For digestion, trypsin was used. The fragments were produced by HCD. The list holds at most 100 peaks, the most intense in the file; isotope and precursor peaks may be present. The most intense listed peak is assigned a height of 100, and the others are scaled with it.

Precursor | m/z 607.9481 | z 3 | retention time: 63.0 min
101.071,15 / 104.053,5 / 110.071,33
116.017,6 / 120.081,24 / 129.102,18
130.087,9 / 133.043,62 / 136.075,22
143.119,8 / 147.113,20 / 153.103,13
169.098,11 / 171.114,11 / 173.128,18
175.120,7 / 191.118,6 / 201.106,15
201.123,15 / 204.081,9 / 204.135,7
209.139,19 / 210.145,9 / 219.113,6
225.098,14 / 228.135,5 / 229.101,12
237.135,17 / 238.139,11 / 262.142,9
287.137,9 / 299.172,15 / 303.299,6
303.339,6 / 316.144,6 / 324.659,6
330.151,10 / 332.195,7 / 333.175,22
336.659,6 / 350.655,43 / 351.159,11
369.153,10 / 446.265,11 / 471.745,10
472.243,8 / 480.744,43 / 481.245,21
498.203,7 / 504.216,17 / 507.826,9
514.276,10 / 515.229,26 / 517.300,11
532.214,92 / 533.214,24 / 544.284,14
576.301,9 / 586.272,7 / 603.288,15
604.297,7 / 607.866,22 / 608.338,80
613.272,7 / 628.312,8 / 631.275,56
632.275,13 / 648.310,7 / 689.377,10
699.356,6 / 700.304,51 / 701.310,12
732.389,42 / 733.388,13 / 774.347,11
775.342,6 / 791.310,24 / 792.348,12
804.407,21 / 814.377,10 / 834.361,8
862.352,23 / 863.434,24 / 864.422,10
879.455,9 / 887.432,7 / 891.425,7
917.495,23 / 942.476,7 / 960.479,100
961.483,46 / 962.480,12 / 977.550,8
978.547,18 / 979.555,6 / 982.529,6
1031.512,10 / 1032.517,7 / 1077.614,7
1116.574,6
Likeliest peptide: HSSGYVC[Carbamidomethyl]APMTNAIADK (0.99)
Modifications: carbamidomethylation on C7
Molecular formula: C76H120N22O26S2
Calculated monoisotopic mass: 1820.8186 Da
Explained intensity: 58%
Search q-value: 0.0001
Residues the ladder does not order: H1-S2, S3-G4, T11-N12
Annotation: 147.11 = y1 | 262.14 = y2 | 333.18 = y3 | 446.27 = y4 | 517.30 = y5 | 732.39 = y7 | 863.43 = y8 | 960.48 = y9 | 480.74 = y9++ | 1031.51 = y10 | 225.10 = b2 | 369.15 = b4 | 532.21 = b5 | 631.28 = b6 | 316.14 = b6++ | 791.31 = b7 | 862.35 = b8 | 129.10 = y1-H2O | 130.09 = y1-NH3 | 942.48 = y9-H2O | 471.75 = y9-H2O++ | 834.36 = y16-NH3++ | 613.27 = b6-H2O | 504.22 = a5 | 603.29 = a6 | 169.10 = int. AP | 201.11 = int. PM-CO | 229.10 = int. PM | 287.14 = int. TNA | 299.17 = int. NAI | 330.15 = int. PMT | 515.23 = int. PMTNA | 628.31 = int. PMTNAI | 104.05 = immonium M | 110.07 = immonium H | 133.04 = immonium C(cam) | 136.08 = immonium Y | 472.24 = y9-H2O++ isotope | 481.25 = y9++ isotope | 533.21 = b5 isotope | 604.30 = a6 isotope | 632.28 = b6 isotope | 733.39 = y7 isotope | 961.48 = y9 isotope | 962.48 = y9 2nd isotope | 1032.52 = y10 isotope